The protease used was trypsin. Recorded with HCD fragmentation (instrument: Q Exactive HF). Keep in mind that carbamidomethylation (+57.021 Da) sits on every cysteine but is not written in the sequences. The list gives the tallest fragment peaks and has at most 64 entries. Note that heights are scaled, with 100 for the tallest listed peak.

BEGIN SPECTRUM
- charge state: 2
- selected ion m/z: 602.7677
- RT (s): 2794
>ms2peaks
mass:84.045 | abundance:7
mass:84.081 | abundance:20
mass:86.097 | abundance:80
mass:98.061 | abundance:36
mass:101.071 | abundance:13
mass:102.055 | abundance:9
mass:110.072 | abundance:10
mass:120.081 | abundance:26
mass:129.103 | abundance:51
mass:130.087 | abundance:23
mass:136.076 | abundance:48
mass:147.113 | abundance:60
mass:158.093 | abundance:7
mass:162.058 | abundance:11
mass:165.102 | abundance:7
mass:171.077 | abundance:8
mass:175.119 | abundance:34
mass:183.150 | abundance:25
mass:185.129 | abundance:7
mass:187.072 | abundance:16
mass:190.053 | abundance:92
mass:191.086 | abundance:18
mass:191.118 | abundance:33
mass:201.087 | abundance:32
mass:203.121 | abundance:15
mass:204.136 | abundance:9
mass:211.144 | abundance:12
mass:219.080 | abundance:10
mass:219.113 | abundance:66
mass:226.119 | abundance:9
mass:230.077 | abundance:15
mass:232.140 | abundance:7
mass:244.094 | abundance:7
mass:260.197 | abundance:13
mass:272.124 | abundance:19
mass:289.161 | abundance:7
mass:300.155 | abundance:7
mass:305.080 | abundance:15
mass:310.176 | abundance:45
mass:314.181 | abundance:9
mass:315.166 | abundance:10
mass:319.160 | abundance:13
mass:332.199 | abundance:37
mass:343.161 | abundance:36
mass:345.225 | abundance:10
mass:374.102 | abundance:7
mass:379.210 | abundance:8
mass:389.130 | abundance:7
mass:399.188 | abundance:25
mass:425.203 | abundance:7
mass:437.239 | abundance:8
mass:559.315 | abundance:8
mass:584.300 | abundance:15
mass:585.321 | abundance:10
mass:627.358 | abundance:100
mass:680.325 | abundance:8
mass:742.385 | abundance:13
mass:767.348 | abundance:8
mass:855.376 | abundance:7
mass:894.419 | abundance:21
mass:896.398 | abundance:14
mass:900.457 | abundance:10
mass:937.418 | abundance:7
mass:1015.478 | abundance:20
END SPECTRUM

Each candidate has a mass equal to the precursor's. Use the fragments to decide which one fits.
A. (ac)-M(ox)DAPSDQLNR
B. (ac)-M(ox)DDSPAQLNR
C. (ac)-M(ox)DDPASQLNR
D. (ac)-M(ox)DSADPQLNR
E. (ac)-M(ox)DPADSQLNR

Select D ((ac)-M(ox)DSADPQLNR). The counts of b and y ions that match are 6 for A, 6 for B, 6 for C, 9 for D and 6 for E.

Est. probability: 0.99
Assigned peaks: 175.119 is y1, 289.161 is y2, 627.358 is y5, 314.181 is y5++, 742.385 is y6, 900.457 is y8, 1015.478 is y9, 190.053 is b1, 305.080 is b2, 158.093 is y1-NH3, 374.102 is b3-H2O, 162.058 is a1, 389.130 is internal-DSAD, 84.045 is imm(Q-NH3), 86.097 is imm(L/I), 101.071 is imm(Q)